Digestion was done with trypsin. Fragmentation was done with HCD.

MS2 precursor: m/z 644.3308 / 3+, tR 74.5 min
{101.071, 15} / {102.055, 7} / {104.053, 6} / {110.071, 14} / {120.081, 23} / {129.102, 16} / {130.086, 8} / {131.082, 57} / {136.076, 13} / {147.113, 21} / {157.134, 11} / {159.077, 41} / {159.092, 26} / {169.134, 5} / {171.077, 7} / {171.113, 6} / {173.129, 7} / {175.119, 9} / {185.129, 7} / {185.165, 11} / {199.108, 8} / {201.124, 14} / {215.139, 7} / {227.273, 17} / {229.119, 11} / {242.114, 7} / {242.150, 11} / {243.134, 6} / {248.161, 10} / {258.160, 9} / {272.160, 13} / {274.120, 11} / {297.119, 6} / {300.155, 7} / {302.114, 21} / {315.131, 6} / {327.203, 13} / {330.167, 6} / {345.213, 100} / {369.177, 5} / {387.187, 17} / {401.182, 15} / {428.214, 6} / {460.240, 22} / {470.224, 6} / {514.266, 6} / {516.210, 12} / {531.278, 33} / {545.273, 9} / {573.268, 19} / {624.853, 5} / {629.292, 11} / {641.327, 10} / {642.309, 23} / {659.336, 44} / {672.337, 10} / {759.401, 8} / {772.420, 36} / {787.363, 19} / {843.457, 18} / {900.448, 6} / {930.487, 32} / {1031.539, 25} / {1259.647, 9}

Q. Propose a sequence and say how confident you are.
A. SALDWVDITSALQADPTK (very high)

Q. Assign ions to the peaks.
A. y3 = 345.213, a2 = 131.082, y6 = 659.336, b2 = 159.077, y7 = 772.420, y5 = 531.278, y9 = 930.487, Imm-W = 159.092, y10 = 1031.539, y6-NH3 = 642.309, y4 = 460.240, DW internal = 302.114, y1 = 147.113, b7 = 787.363, b5 = 573.268, y8 = 843.457, b4 = 387.187, y1-H2O = 129.102, Imm-Q = 101.071, DWV internal = 401.182, LD-CO internal = 201.124, b3 = 272.160, y3-H2O = 327.203, DWVD internal = 516.210, AL-CO internal = 157.134, DW-CO internal = 274.120, LQ internal = 242.150, LD internal = 229.119, y2 = 248.161, y6-H2O = 641.327, b6 = 672.337, a5 = 545.273, y12 = 1259.647, y1-NH3 = 130.086, PT internal = 199.108, AL internal = 185.129, ALD internal = 300.155, IT internal = 215.139, LQAD internal = 428.214, b8 = 900.448, PT-CO internal = 171.113, QAD internal = 315.131, LDWV internal = 514.266, DIT internal = 330.167, b4-H2O = 369.177